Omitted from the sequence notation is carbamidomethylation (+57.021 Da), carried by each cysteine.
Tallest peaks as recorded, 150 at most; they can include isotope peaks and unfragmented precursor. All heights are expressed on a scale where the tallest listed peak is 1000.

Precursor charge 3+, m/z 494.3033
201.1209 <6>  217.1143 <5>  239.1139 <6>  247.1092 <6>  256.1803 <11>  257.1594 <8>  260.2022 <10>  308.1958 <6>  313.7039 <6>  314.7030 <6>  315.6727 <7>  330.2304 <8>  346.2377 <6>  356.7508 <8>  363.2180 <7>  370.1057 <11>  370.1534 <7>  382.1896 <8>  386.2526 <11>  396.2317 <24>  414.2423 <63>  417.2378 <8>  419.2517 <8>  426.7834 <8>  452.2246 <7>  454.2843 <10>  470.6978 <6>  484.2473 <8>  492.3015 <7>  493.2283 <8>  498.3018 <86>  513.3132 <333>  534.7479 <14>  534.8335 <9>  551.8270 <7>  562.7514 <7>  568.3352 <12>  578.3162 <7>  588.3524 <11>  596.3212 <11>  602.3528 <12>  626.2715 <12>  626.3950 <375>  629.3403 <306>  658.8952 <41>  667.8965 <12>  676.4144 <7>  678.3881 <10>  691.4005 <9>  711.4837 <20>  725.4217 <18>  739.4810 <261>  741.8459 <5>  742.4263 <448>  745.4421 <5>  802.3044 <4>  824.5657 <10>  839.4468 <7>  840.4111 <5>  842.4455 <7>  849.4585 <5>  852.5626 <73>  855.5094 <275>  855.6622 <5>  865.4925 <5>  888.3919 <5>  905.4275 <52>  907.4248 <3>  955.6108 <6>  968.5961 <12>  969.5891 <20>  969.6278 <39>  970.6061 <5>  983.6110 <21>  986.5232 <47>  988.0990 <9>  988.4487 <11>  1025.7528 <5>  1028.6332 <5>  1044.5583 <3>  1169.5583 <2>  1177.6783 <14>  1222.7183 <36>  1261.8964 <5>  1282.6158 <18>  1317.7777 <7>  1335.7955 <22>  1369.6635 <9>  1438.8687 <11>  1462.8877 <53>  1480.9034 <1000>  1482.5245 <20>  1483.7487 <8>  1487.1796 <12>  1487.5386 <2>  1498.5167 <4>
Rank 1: RVGTVLLIMHTLK [99%]
Modifications: none; Mass error: -5.3 ppm; Bond coverage: 8 of 12; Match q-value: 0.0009; Protein match: Lipopolysaccharide-responsive and beige-like anchor protein (Lrba, Q9ESE1); Taxon: Mus musculus; Measured neutral mass: 1479.888 Da
Ions assigned: internal TV at 201.12 | internal HT at 239.11 | b2 at 256.18 | b5++ at 257.16 | b6++ at 313.70 | internal MHT at 370.15 | internal IMH at 382.19 | a4 at 386.25 | b4-H2O at 396.23 | b4 at 414.24 | y7-H2O++ at 419.25 | b8++ at 426.78 | b9++ at 492.30 | y4 at 498.30 | b5 at 513.31 | b10-H2O++ at 551.83 | b11-H2O++ at 602.35 | b6 at 626.40 | y5 at 629.34 | b12-H2O++ at 658.90 | b12++ at 667.90 | a7 at 711.48 | b7 at 739.48 | y6 at 742.43 | a8 at 824.57 | b8 at 852.56 | y7 at 855.51 | a9 at 955.61 | y8 at 968.60 | b9 at 983.61 | b12-NH3 at 1317.78 | p at 1480.90

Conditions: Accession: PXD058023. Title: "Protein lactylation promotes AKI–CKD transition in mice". Sample species: Mus musculus. The sample: material: kidney. Digestion of the proteins employed trypsin. Spectra from timsTOF Pro. These are deconvoluted peaks, so an ion of higher charge, the precursor included, can appear at its 1+ m/z.